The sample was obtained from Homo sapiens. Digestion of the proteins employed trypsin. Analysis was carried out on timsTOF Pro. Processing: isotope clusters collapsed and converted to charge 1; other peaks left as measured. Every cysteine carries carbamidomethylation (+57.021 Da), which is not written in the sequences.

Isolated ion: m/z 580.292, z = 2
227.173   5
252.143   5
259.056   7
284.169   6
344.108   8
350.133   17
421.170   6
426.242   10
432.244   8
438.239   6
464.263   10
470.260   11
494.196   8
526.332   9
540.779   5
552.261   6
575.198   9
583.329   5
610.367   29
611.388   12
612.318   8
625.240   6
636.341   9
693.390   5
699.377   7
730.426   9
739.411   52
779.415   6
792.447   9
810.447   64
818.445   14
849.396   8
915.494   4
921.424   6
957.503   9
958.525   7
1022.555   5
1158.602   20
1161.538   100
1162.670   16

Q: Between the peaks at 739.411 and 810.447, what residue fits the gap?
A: Here the gap is 71.036, a match for alanine (A) with its residue mass of 71.037.

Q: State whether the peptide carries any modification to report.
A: Yes. The peptide carries the following: deamidation on N2.

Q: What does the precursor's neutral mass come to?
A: Result 1158.569 Da; calc: (m/z − 1.00728) × 2.

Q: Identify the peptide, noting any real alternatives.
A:
  SN[+0.9840]FAEALAAHK, 95%

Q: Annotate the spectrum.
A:
284.169	y2
350.133	b3
421.170	b4
426.242	y4
470.260	y9-H2O^2
610.367	y6
739.411	y7
792.447	y8-H2O
810.447	y8
957.503	y9

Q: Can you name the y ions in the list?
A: y2, y4, y6, y7, y8 and y9.

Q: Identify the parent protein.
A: Protein disulfide-isomerase (P4HB, P07237), residues 32 to 42.

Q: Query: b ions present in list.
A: b3 and b4.

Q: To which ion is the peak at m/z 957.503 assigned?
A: That peak, m/z 957.503, is y9: the last 9 residues (FAEALAAHK), charge 1+.